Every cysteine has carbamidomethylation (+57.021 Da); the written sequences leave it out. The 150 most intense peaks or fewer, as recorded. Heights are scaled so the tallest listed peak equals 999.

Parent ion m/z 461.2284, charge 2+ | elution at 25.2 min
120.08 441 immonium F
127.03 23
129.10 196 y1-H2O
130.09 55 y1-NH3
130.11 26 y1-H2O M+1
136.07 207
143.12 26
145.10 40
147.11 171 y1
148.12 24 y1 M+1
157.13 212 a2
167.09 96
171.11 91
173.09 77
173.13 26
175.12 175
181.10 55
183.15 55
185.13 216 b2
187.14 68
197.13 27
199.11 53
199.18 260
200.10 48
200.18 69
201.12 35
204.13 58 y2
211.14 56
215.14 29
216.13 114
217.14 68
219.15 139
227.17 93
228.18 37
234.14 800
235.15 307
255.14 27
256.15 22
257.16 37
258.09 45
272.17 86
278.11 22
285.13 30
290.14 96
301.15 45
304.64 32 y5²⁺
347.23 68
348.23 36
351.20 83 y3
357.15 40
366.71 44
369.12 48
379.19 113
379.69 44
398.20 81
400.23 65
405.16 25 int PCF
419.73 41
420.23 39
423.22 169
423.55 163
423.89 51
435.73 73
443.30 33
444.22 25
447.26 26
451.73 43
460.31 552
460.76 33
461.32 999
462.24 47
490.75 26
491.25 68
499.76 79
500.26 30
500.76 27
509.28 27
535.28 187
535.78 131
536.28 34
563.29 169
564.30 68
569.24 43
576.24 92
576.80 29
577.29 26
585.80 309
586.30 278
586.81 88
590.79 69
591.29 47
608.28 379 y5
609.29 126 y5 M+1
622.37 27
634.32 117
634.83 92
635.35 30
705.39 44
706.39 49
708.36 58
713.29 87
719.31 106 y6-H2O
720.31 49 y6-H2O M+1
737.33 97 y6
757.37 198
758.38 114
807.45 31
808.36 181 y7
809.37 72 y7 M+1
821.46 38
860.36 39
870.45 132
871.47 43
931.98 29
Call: IAEPCFGK, near certain
Modified residues: only the fixed ones; Chemical formula: C41H64N10O12S; Calculated mass: 920.4426 Da; Precursor error: -0.4 ppm; Matched intensity: 22%; Bond coverage: 6 of 7; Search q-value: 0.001; Protein: Alcohol dehydrogenase transcription factor myb/sant-like protein (madf-3, Q9N5M0); Protein positions: 114-121; Precursor neutral mass: 920.442 Da

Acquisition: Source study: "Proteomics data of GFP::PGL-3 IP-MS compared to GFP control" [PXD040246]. The origin of the sample is Caenorhabditis elegans. Experimental condition: material: embryos; treatment: heat stress (26 °C); extract: GFP-Trap immunoprecipitation. Digested with trypsin. Fragmentation: HCD; instrument: Orbitrap Exploris 480.